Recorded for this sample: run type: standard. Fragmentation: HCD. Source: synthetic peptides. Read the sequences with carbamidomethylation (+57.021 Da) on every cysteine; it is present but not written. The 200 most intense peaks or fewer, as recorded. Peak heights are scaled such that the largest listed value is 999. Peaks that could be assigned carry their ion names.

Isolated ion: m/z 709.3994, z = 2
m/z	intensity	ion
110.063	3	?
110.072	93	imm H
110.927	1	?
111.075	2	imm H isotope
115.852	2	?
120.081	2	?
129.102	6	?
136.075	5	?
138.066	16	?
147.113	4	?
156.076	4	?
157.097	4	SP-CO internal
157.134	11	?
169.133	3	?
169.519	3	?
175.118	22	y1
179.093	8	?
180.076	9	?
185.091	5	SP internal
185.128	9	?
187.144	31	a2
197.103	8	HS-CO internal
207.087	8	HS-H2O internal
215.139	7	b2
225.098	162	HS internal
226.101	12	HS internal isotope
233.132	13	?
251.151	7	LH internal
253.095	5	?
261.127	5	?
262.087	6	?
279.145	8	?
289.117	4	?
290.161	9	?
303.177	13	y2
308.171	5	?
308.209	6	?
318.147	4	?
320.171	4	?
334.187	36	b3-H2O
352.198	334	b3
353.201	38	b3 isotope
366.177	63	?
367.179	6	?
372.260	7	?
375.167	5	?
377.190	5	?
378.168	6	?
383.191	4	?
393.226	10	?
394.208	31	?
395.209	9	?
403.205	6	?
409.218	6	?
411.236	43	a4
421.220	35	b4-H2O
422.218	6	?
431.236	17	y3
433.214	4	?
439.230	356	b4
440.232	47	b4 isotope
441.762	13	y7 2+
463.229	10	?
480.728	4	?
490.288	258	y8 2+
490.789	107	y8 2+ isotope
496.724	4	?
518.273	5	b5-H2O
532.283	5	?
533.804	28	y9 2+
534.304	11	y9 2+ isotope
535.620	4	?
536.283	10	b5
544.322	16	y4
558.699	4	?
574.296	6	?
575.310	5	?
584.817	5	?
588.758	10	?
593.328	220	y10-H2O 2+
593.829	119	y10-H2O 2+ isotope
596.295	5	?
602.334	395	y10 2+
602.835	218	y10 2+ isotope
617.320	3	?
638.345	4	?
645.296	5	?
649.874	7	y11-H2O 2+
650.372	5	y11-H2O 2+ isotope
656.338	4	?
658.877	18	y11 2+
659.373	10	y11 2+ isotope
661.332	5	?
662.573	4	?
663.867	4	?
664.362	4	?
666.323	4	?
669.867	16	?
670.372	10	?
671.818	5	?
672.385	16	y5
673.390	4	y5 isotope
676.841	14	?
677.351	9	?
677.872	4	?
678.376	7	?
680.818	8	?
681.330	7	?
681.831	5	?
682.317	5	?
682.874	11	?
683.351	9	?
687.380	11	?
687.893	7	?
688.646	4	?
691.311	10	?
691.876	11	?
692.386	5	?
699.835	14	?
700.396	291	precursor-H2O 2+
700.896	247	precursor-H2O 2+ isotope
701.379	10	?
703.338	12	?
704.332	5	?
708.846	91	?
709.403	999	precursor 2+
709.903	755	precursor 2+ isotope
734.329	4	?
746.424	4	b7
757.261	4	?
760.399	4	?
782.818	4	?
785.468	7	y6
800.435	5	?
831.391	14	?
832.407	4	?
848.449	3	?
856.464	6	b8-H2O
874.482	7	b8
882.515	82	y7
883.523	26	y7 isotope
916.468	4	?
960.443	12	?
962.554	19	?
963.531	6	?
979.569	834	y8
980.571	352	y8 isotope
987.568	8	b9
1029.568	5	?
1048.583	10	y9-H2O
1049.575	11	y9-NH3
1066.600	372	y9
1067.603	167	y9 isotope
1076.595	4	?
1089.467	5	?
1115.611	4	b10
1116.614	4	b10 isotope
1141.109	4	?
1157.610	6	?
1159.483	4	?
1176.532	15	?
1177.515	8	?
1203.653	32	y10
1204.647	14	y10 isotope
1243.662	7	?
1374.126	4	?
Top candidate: TLHSPPLQLQQR
Reliability: 99%
Elemental formula: C62H104N20O18 | Monoisotopic mass: 1416.7837 Da | Precursor error: +0.4 ppm | Intensity explained: 89% | Backbone bonds with an ion: 11 of 11